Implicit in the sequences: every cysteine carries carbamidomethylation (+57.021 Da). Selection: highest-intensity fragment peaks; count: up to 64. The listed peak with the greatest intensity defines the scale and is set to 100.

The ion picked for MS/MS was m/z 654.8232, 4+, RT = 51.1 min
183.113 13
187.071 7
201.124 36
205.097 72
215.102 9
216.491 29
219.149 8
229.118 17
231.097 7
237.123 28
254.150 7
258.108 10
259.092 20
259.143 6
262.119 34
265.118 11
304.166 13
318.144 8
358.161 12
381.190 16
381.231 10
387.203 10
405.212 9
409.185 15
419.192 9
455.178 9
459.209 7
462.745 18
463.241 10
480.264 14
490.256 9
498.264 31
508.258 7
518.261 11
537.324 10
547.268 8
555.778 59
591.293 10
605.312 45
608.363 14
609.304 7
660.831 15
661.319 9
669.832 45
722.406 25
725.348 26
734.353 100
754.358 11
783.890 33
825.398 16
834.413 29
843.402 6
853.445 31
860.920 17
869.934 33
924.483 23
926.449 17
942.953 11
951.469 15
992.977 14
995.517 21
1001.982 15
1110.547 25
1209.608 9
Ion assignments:
- 358.161: internal VEE
- 518.261: b10-H2O++
- 547.268: b11-NH3++
- 555.778: b11++
- 591.293: y16+++
- 605.312: b12++
- 660.831: b13-H2O++
- 661.319: b13-NH3++
- 669.832: b13++
- 734.353: b14++
- 783.890: b15++
- 1110.547: b11+
- 1209.608: b12+
Proposed peptides:
#1 MGALTSRQHAGVEEVDIPSNSVYR (highly likely)
PTMs: none | Calculated monoisotopic mass: 2615.2762 Da | Share of listed intensity explained: 31% | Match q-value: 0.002 | From protein: E3 ubiquitin ligase RNF157 (RNF157, Q96PX1) | Organism: Homo sapiens

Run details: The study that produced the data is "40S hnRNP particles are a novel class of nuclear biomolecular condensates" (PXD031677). Organism(s): Homo sapiens. The protease used was trypsin.